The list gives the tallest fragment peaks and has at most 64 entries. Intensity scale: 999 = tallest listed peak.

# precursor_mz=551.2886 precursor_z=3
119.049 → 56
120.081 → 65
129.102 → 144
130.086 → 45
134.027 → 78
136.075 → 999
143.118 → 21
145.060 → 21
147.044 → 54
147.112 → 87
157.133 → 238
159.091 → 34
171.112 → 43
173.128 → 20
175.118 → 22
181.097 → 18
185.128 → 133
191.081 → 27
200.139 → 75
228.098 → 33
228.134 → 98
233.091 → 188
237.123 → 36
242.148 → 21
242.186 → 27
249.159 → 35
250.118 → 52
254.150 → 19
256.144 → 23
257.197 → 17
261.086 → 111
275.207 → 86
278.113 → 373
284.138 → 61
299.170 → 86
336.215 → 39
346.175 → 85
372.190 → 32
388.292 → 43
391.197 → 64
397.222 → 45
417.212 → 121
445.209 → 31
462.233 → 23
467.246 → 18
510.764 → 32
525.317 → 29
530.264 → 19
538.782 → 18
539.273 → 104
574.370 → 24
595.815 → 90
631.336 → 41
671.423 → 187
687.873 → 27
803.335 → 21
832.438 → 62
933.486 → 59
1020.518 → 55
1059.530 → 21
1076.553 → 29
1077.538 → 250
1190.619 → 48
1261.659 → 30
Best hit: YNLAIGSTC[+57.0215]PWLKK as its M+1 isotope, 90%
Formula: C76H119N19O20S | Theoretical neutral mass: 1649.8599 Da | Explained intensity: 66% | Measured neutral mass: 1650.844 Da (M+1 peak) | Order not fixed by the main ion series: Y1-N2, G6-C9
Matched peaks: 129.102 -> y1-H2O; 130.086 -> y1-NH3; 136.075 -> imm. Y; 143.118 -> internal-IG-CO; 145.060 -> internal-GS; 147.112 -> y1; 157.133 -> internal-LA-CO; 159.091 -> imm. W; 171.112 -> internal-IG; 185.128 -> internal-LA; 200.139 -> internal-NL-CO; 228.134 -> internal-NL; 242.148 -> internal-AIG; 242.186 -> internal-LK; 250.118 -> a2; 256.144 -> internal-PW-CO; 257.197 -> y2-H2O; 261.086 -> b2-NH3; 275.207 -> y2; 278.113 -> b2; 284.138 -> internal-PW; 299.170 -> internal-NLA; 336.215 -> y5++; 388.292 -> y3; 391.197 -> b3; 397.222 -> internal-PWL; 445.209 -> b4-NH3; 462.233 -> b4; 525.317 -> internal-PWLK; 530.264 -> y9-NH3++; 538.782 -> y9++; 574.370 -> y4; 671.423 -> y5; 1059.530 -> y9-NH3; 1076.553 -> y9

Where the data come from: Organism: Homo sapiens. Sample conditions: material: urine; clinical group: healthy; extract: protein fraction (ultrafiltration retentate, digested); fraction: fraction 6; method: LC-MS/MS, Q Exactive. Ion dissociation was performed by HCD.